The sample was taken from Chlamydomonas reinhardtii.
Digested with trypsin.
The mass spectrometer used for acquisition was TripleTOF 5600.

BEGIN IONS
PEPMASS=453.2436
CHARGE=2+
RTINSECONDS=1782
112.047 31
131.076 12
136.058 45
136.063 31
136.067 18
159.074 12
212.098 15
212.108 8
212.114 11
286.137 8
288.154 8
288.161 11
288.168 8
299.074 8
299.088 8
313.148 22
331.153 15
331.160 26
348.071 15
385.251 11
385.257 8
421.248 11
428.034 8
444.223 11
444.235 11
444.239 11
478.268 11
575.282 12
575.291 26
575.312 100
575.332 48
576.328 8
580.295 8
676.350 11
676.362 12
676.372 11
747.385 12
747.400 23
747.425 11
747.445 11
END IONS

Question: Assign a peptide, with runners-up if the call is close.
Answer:
1. ASATPTTTR (99%)

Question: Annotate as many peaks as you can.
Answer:
159.074: b2
288.161: y5++
313.148: b4-H2O
331.160: b4
444.235: prec-H2O++
478.268: y4
575.312: y5
676.362: y6
747.400: y7

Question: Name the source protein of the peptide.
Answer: Uncharacterized protein (CHLRE_09g392867v5, A0A2K3DCH9), residues 3368 to 3376; it is shared, with other genes numbering 1.

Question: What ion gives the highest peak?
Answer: m/z 575.312 is assigned as y5, that is, the last 5 residues (PTTTR), charge 1+.